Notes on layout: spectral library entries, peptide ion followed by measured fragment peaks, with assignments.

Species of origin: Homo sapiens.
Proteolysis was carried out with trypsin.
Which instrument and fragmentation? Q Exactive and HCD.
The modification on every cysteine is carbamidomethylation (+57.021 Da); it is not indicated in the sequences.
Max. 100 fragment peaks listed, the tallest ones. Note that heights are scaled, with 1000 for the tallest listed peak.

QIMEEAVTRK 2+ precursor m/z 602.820
> 101.071; 61 = a1
> 102.055; 106 = imm(E)
> 104.053; 261 = imm(M)
> 107.052; 32
> 110.071; 101
> 112.087; 23 = imm(R-NH3)
> 129.066; 57
> 129.102; 308 = y1-H2O
> 130.086; 132 = y1-NH3
> 136.076; 29
> 147.112; 204 = y1
> 158.092; 31
> 169.133; 98
> 175.119; 119
> 193.097; 25
> 196.144; 231
> 197.128; 250
> 199.180; 25
> 208.303; 23
> 208.317; 29
> 212.103; 53
> 213.087; 29
> 214.155; 550 = a2
> 221.092; 25
> 224.139; 175 = b2-H2O
> 233.095; 23 = int ME-CO
> 237.123; 82
> 242.149; 227 = b2
> 261.090; 155 = int ME
> 266.124; 24
> 272.135; 30
> 273.120; 26
> 275.171; 24
> 303.213; 21 = y2
> 303.882; 32
> 304.129; 56
> 322.140; 66
> 328.113; 20
> 331.671; 77
> 338.134; 30
> 343.204; 31 = y6-H2O 2+
> 355.179; 32 = b3-H2O
> 356.163; 141 = b3-NH3
> 373.190; 24 = b3
> 375.235; 21
> 377.176; 73
> 390.132; 55 = int MEE
> 404.261; 86 = y3
> 407.723; 28 = y7-H2O 2+
> 422.214; 32
> 445.740; 33
> 446.272; 22
> 447.239; 55
> 476.210; 21
> 482.249; 138 = y8 2+
> 484.221; 31 = b4-H2O
> 485.205; 29 = b4-NH3
> 503.329; 165 = y4
> 520.252; 31
> 520.761; 26 = b9-H2O 2+
> 529.768; 182 = b9 2+
> 541.255; 51
> 553.279; 407
> 565.284; 32
> 574.366; 329 = y5
> 575.314; 59
> 584.809; 26
> 585.174; 22
> 585.302; 75
> 587.225; 25
> 593.815; 739 = precursor-H2O 2+
> 650.349; 23
> 656.294; 63
> 662.335; 200
> 673.340; 233
> 686.342; 20
> 703.408; 405 = y6
> 704.351; 27
> 720.376; 31
> 753.344; 138
> 758.429; 91
> 786.424; 97
> 793.421; 28
> 814.438; 65 = y7-H2O
> 826.473; 101
> 832.450; 402 = y7
> 835.396; 122
> 860.377; 20
> 887.475; 30
> 890.471; 113
> 893.471; 57
> 915.466; 83
> 945.481; 24 = y8-H2O
> 946.465; 28 = y8-NH3
> 959.442; 52
> 963.490; 1000 = y8
> 977.450; 54
> 1008.492; 94
> 1076.569; 24 = y9
> 1105.552; 57
Conf.: high, 99%

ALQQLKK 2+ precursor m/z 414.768
> 101.071; 359 = imm(Q)
> 101.107; 14 = imm(K)
> 102.055; 59
> 110.071; 81
> 112.087; 45
> 129.066; 40
> 129.102; 476 = y1-H2O
> 130.086; 175 = y1-NH3
> 131.118; 20
> 133.061; 43
> 136.075; 25
> 142.122; 40
> 143.118; 49
> 146.092; 30
> 147.113; 228 = y1
> 156.593; 12
> 157.108; 36
> 157.133; 1000 = a2
> 169.133; 38
> 175.119; 184
> 181.060; 51
> 185.128; 232 = b2
> 187.144; 778
> 197.128; 28
> 199.071; 55
> 209.056; 13
> 214.155; 27
> 215.139; 113
> 217.081; 12
> 225.123; 26
> 225.171; 26
> 227.066; 92
> 239.113; 64
> 239.149; 29
> 240.097; 56
> 240.133; 23
> 242.150; 91
> 242.186; 81
> 243.134; 32
> 244.093; 52
> 253.166; 14
> 257.124; 90
> 257.196; 39 = y2-H2O
> 275.207; 135 = y2
> 303.880; 13
> 304.697; 12
> 305.189; 26
> 312.177; 149
> 313.186; 68 = b3
> 313.702; 100
> 314.193; 167 = y5-NH3 2+
> 322.708; 45 = y5 2+
> 330.213; 14
> 350.183; 30
> 352.198; 49
> 352.233; 14
> 353.180; 45
> 355.124; 31
> 361.730; 46
> 365.157; 14
> 365.649; 24
> 370.208; 87 = int LQQ
> 370.245; 19 = int QLK
> 371.203; 68
> 373.670; 43
> 374.161; 150
> 379.250; 213 = y6 2+
> 382.674; 12
> 386.251; 36
> 388.291; 119 = y3
> 398.250; 89
> 400.675; 33
> 406.253; 31 = precursor-NH3 2+
> 423.207; 14
> 440.189; 33
> 441.245; 40 = b4
> 480.292; 59
> 487.191; 33
> 495.705; 56
> 496.204; 63
> 498.301; 41 = int QQLK
> 498.339; 71 = y4-H2O
> 499.286; 21
> 499.324; 98 = y4-NH3
> 516.350; 183 = y4
> 554.330; 13 = b5
> 573.341; 51
> 602.307; 24
> 608.388; 23
> 609.370; 70
> 619.258; 35
> 626.396; 209
> 627.380; 417 = y5-NH3
> 636.283; 300
> 644.407; 529 = y5
> 699.358; 95
> 700.432; 28
> 747.315; 54
> 757.489; 93 = y6
> 764.341; 65
Conf.: high, 99%

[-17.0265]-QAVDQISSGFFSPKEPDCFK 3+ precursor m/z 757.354
> 101.071; 76 = imm(Q)
> 102.055; 121 = imm(E)
> 110.071; 43
> 114.055; 83
> 120.081; 338 = imm(F)
> 125.071; 53
> 129.102; 180 = y1-H2O
> 130.086; 88 = y1-NH3
> 133.061; 112
> 136.076; 64
> 147.113; 189 = y1
> 159.091; 240
> 185.165; 106
> 197.128; 47
> 212.103; 107
> 213.159; 47
> 214.082; 44 = int SSG-H2O
> 215.102; 156 = int VD
> 226.082; 60
> 226.155; 68 = int PK
> 232.092; 44 = int SSG
> 241.082; 51
> 243.097; 61
> 244.093; 450 = int DQ
> 254.150; 176 = a3
> 256.144; 118
> 259.092; 83
> 282.145; 242 = b3
> 284.139; 103
> 294.181; 95 = y2
> 299.134; 81
> 312.155; 104
> 325.151; 61
> 328.186; 76
> 333.191; 59
> 343.160; 176 = int VDQ
> 351.166; 179
> 357.177; 46 = int DQI
> 369.176; 41 = a4
> 372.139; 40
> 379.161; 82 = b4-H2O
> 397.171; 342 = b4
> 414.198; 194 = int AVDQ
> 430.173; 43
> 438.200; 44
> 454.211; 147 = y3
> 501.183; 62
> 507.218; 57 = b5-H2O
> 510.743; 98 = y8 2+
> 525.229; 216 = b5
> 554.258; 111 = y9 2+
> 604.315; 51
> 619.294; 69
> 627.793; 80 = y10 2+
> 633.359; 158
> 638.314; 93 = b6
> 666.290; 453 = y5
> 696.330; 124
> 701.331; 78 = y11 2+
> 715.332; 71
> 729.838; 217 = y12 2+
> 763.886; 146
> 770.417; 72
> 773.354; 277 = y13 2+
> 777.321; 69 = y6-H2O
> 795.326; 83 = y6
> 795.407; 74
> 807.864; 96 = y14-H2O 2+
> 816.870; 1000 = y14 2+
> 844.377; 63
> 864.399; 42 = y15-H2O 2+
> 873.412; 396 = y15 2+
> 874.373; 57
> 894.412; 51
> 899.460; 85
> 910.425; 161
> 923.425; 61 = y7
> 928.929; 113 = y16-NH3 2+
> 967.452; 84
> 973.418; 63
> 994.949; 64 = y17 2+
> 998.534; 127
> 1020.480; 539 = y8
> 1023.508; 96
> 1081.427; 57
> 1097.596; 78
> 1107.511; 344 = y9
> 1128.511; 41
> 1174.492; 43
> 1179.525; 70
> 1186.574; 53
> 1197.496; 44
> 1207.614; 42
> 1215.510; 304
> 1254.581; 218 = y10
> 1301.599; 153
> 1315.674; 60
> 1458.673; 44 = y12
> 1526.766; 48
> 1632.730; 43 = y14
Conf.: high, 99%

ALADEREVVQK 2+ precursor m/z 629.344
> 101.071; 172 = imm(Q)
> 101.108; 15 = imm(K)
> 102.055; 15 = imm(E)
> 109.277; 38
> 110.071; 39
> 119.282; 11
> 120.081; 11
> 129.066; 27
> 129.102; 413 = y1-H2O
> 130.086; 218 = y1-NH3
> 133.043; 28
> 136.075; 32
> 147.113; 382 = y1
> 157.133; 614 = a2
> 157.331; 11
> 175.119; 69
> 185.128; 365 = b2
> 187.144; 54
> 204.134; 17
> 212.140; 12
> 213.123; 16
> 215.138; 36
> 228.134; 66 = int VQ
> 239.150; 70
> 240.134; 107
> 256.166; 49 = b3
> 257.160; 193 = y2-H2O
> 258.145; 455 = y2-NH3
> 275.171; 230 = y2
> 303.878; 34
> 371.191; 25 = b4
> 374.239; 96 = y3
> 393.190; 12 = b7 2+
> 420.219; 35
> 428.729; 79
> 435.738; 13 = y7-NH3 2+
> 442.728; 30 = b8 2+
> 444.250; 229 = y7 2+
> 473.308; 32 = y4
> 500.777; 11
> 501.764; 31 = y8 2+
> 507.734; 54
> 514.264; 25 = int EREV
> 521.779; 63
> 537.282; 149 = y9 2+
> 585.330; 13
> 593.823; 133 = y10 2+
> 595.319; 12
> 611.822; 14
> 613.330; 74
> 620.338; 13 = precursor-H2O 2+
> 620.829; 180 = precursor-NH3 2+
> 645.344; 12
> 656.335; 31 = b6
> 700.324; 46
> 728.351; 14
> 741.381; 65
> 757.382; 39 = a7
> 758.454; 62 = y6
> 759.392; 17
> 768.358; 34 = b7-NH3
> 785.376; 178 = b7
> 799.392; 82
> 804.478; 12
> 813.411; 35
> 816.419; 26
> 825.388; 16
> 852.452; 12
> 856.453; 104 = a8
> 869.478; 29 = y7-H2O
> 870.460; 35 = y7-NH3
> 882.406; 94
> 883.397; 13
> 883.474; 11
> 884.445; 491 = b8
> 887.492; 141 = y7
> 899.430; 16
> 912.476; 36
> 917.409; 11
> 927.451; 118
> 945.469; 15
> 955.518; 283 = a9
> 968.477; 12
> 983.513; 1000 = b9
> 985.492; 46 = y8-NH3
> 1000.537; 28
> 1002.519; 166 = y8
> 1040.535; 13
> 1042.435; 70
> 1042.547; 20
> 1055.542; 40 = y9-H2O
> 1056.529; 125 = y9-NH3
> 1073.556; 450 = y9
> 1083.574; 102 = a10
> 1084.562; 48
> 1111.572; 488 = b10
> 1128.598; 31
> 1129.585; 108
> 1143.480; 15
> 1186.640; 11 = y10
Conf.: high, 99%